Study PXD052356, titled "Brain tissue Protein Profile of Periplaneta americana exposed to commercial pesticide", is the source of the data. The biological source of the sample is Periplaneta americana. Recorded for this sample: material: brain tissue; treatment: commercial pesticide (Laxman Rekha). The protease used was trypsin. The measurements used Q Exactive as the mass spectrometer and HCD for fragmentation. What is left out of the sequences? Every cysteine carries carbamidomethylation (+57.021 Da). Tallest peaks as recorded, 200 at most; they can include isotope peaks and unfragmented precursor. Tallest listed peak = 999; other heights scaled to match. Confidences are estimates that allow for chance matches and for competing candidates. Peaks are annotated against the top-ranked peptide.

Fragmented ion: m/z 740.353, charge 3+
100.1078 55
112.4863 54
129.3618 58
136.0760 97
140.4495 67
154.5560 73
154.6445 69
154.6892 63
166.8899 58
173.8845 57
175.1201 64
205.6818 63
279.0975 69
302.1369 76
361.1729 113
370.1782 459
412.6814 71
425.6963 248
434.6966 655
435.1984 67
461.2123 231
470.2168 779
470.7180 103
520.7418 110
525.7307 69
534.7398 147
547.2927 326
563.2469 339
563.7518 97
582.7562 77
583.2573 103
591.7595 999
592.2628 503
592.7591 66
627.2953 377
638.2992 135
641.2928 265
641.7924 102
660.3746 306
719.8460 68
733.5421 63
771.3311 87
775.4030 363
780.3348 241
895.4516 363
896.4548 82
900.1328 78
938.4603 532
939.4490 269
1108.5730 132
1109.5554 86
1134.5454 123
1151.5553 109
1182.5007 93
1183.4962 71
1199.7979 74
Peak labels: y_1 = 175.1201, y_4 = 547.2927, y_5 = 660.3746, y_6 = 775.4030, y_7 = 938.4603, b_6 = 638.2992, b_7^2+ = 370.1782, b_8^2+ = 434.6966, b_9^2+ = 470.2168, b_10^2+ = 534.7398, b_11^2+ = 563.2469, b_12 = 1182.5007, b_12^2+ = 591.7595, b_13^2+ = 641.2928, b_15^2+ = 780.3348, y_10-17 = 1134.5454, b_7-18^2+ = 361.1729, b_8-18^2+ = 425.6963, b_9-18^2+ = 461.2123, b_10-18^2+ = 525.7307, b_12-18^2+ = 582.7562, b_15-18^2+ = 771.3311, int(YD) = 279.0975, Y immonium = 136.0760, b_8^2+ M+1 = 435.1984, b_9^2+ M+1 = 470.7180, b_11^2+ M+1 = 563.7518, b_12-18^2+ M+1 = 583.2573, b_12^2+ M+1 = 592.2628, b_12^2+ M+2 = 592.7591, b_13^2+ M+1 = 641.7924, b_12 M+1 = 1183.4962
Candidates:
* GTRGEHTEAEGGVYDISNK[Carbamyl]R (confidence 0.90)
PTMs: carbamylation on K19
Formula: C90H143N31O35
Calculated mass: 2218.0363 Da
Intensity explained: 75%
Backbone bonds with an ion: 12 of 19
Precursor neutral mass: 2218.037 Da
Stretches of unproven order: G1-H6, S17-K19